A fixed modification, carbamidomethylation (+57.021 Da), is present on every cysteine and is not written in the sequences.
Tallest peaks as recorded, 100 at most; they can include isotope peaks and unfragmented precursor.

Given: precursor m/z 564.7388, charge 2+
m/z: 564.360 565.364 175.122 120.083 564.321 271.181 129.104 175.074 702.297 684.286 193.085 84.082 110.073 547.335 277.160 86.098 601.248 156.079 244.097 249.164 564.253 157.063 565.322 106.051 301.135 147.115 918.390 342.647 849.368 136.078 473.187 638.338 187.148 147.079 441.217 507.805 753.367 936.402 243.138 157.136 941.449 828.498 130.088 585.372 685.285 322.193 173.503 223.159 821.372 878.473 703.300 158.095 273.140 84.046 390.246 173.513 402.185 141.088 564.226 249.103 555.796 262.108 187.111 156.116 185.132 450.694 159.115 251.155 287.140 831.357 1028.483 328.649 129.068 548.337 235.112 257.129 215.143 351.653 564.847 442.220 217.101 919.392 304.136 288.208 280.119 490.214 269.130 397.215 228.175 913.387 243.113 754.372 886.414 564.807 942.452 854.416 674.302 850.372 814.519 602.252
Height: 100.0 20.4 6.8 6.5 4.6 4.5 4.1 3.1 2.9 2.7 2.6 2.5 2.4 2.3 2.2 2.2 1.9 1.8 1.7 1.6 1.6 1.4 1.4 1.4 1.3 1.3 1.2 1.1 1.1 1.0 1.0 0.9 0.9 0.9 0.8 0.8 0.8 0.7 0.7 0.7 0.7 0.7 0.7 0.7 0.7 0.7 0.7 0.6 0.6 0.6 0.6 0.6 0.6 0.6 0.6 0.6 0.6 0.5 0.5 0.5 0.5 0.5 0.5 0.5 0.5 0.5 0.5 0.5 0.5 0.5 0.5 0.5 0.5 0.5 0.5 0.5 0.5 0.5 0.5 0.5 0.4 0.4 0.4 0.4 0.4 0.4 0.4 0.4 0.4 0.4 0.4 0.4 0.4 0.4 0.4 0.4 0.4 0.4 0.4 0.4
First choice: HYGDQTFSSS [0.99]
Chemical formula: C48H65N13O19
Calculated monoisotopic mass: 1127.4520 Da
Mass error: +9.8 ppm
Intensity explained: 16%
Bonds covered: 7 of 9
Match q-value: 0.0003
Source protein: Plasma membrane ATPase 1 (PMA1, P05030)
Location: 240-249
Measured neutral mass: 1127.463 Da
Order not shown by the fragments: H1-Y2, G3-D4
Identified fragments:
106.051: y1 +S
193.085: y2 +S
280.119: y3 +S
301.135: b2 +HY
473.187: b4 +GD
601.248: b5 +Q
702.297: b6 +T
351.653: b6^2
849.368: b7 +F
936.402: b8 +S
175.074: y2-18
262.108: y3-18
684.286: b6-18
342.647: b6-18^2
831.357: b7-18
918.390: b8-18
273.140: a2
674.302: a6
821.372: a7
84.046: immonium Q-17
110.073: immonium H
120.083: immonium F
136.078: immonium Y
602.252: b5 iso1
685.285: b6-18 iso1
703.300: b6 iso1
850.372: b7 iso1
919.392: b8-18 iso1

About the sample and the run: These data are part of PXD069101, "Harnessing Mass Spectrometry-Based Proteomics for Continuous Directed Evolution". The sample was sourced from Saccharomyces cerevisiae. The sample: method: nano C18 LC, Orbitrap Fusion DDA, label-free. Protein cleavage by trypsin. Fragmentation type: HCD.